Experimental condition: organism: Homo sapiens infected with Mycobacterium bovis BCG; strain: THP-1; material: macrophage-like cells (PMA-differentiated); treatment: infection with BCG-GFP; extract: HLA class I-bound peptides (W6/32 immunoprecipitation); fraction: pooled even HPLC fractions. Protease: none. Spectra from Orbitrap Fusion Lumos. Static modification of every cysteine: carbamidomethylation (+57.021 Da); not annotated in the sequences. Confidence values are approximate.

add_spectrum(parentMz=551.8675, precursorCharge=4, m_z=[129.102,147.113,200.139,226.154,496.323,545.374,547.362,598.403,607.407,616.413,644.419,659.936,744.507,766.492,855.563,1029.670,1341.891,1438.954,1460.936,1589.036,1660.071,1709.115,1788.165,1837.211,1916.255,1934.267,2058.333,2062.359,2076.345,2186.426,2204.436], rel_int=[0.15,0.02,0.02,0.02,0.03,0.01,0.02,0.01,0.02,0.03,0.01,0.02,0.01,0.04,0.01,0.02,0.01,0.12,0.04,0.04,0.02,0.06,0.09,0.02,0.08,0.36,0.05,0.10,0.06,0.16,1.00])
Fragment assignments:
* 147.113 = y1 +K
* 545.374 = y5
* 616.413 = y6 +A
* 744.507 = y7 +K
* 607.407 = y12 2+
* 1341.891 = y13 +K
* 1438.954 = y14 +P
* 1709.115 = y17 +AAK
* 1837.211 = y18 +K
* 1934.267 = y19 +P
* 2062.359 = y20 +K
* 496.323 = b5
* 766.492 = b8 +AAK
* 1460.936 = b15
* 1589.036 = b16 +K
* 1660.071 = b17 +A
* 2058.333 = b21
* 1029.670 = b21 2+
* 129.102 = y1-H2O
* 547.362 = parent-H2O 4+
* 2204.436 = parent
What it could be:
#1 AAKPKAAKPKAAKAKKAAAKKK - near certain
PTMs: none | Theoretical neutral mass: 2203.4369 Da | Precursor mass error: +1.8 ppm | Matched intensity: 82% | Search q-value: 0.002 | Protein match: Histone H1.5 (H1-5, P16401) | Neutral mass: 2203.441 Da | Residues whose order the peaks leave open: A6-K8, A11-K15, A18-K21